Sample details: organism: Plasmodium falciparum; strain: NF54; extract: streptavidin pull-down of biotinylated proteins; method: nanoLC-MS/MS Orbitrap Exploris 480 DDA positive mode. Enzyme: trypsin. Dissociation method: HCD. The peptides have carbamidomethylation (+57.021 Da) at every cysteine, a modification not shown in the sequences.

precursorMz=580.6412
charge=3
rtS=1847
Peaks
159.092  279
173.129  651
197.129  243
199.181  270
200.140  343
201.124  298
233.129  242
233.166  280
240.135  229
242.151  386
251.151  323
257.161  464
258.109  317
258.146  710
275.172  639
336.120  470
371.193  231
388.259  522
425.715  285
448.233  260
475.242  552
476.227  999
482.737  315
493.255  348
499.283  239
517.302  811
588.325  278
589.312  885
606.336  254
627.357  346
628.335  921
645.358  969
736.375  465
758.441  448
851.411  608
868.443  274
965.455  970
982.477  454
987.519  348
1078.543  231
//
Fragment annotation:
- 275.17: y2
- 388.26: y3
- 517.30: y4
- 645.36: y5
- 758.44: y6
- 987.52: y8
- 493.26: b4
- 606.34: b5
- 868.44: b7
- 982.48: b8
- 257.16: y2-H2O
- 258.15: y2-NH3
- 499.28: y4-H2O
- 627.36: y5-H2O
- 628.34: y5-NH3
- 475.24: b4-H2O
- 476.23: b4-NH3
- 588.33: b5-H2O
- 589.31: b5-NH3
- 736.38: b6-NH3
- 851.41: b7-NH3
- 425.72: b7-H2O²⁺
- 965.46: b8-NH3
- 482.74: b8-H2O²⁺
- 1078.54: b9-NH3
- 242.15: internal-LQ
- 251.15: internal-IH
- 258.11: internal-QE
- 371.19: internal-LQE
Candidates, best first:
1) QNIHLFDNLQEIQK: 0.99
Mods: none
Calculated mass: 1738.9002 Da
Error: +0.9 ppm
Share of listed intensity explained: 80%
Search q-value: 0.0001
Observed mass: 1738.902 Da